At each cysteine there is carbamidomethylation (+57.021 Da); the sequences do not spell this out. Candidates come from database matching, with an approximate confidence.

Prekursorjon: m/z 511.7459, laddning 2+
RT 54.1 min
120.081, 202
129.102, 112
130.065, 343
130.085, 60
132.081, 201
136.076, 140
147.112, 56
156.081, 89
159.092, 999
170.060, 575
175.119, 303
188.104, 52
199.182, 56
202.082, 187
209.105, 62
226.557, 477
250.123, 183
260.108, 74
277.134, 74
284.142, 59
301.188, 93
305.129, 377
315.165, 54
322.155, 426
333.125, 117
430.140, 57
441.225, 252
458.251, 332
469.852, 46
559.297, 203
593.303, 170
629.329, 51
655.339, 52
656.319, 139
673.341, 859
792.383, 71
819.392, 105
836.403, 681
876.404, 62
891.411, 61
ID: WYNTPWR
How sure: 0.99
Next best: none found
Modifications: none
Calculated mass: 1021.4770 Da
Precursor error: +0.2 ppm
Precursor neutral mass: 1021.477 Da
Residues the ladder does not order: P5-W6
Peak labels: 175.119 y1, 458.251 y3, 559.297 y4, 673.341 y5, 836.403 y6, 441.225 y3-NH3, 656.319 y5-NH3, 322.155 a2, 136.076 immonium Y, 159.092 immonium W

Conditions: Species of origin: Fomitopsis pinicola. Proteolysis: trypsin. Instrument = Orbitrap Exploris 480.